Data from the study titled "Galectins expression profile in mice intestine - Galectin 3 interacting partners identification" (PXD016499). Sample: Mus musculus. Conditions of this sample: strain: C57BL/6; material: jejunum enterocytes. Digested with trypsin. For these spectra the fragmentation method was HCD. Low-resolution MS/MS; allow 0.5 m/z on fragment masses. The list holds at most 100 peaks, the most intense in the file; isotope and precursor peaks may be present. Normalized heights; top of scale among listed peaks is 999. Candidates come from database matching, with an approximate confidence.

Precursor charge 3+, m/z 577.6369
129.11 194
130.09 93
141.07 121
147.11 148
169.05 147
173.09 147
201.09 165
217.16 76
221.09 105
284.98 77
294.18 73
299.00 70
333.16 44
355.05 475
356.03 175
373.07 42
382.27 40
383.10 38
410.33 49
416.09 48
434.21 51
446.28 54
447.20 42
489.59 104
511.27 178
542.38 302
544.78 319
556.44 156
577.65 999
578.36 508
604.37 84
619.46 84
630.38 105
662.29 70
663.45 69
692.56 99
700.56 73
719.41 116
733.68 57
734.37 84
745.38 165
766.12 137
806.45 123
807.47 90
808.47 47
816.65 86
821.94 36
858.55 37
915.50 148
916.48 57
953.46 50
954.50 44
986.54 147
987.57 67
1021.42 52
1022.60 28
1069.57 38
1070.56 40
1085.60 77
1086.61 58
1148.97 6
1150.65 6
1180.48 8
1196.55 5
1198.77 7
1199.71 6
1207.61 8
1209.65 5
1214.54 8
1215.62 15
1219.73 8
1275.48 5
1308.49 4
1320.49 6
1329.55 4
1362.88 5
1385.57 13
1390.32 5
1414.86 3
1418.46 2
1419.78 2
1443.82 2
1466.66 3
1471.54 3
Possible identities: {"VTMGKEPPHLM[Oxidation]SIFK": "leaning, 70%", "VTM[Oxidation]GKEPPHLMSIFK": "doubtful, 25%"}
These differ only in where the modification sits.
Explained peaks for the leading candidate: 129.11 [y1-H2O+] | 147.11 [y1+] | 173.09 [a2+] | 201.09 [b2+] | 294.18 [y2+] | 446.28 [y7++] | 489.59 [b9++] | 511.27 [y13+++] | 544.78 [y14+++] | 619.46 [b11++] | 700.56 [y12++] | 719.41 [b13++] | 766.12 [y13++] | 816.65 [y14++] | 1085.60 [y9+] | 1086.61 [y9+ 13C]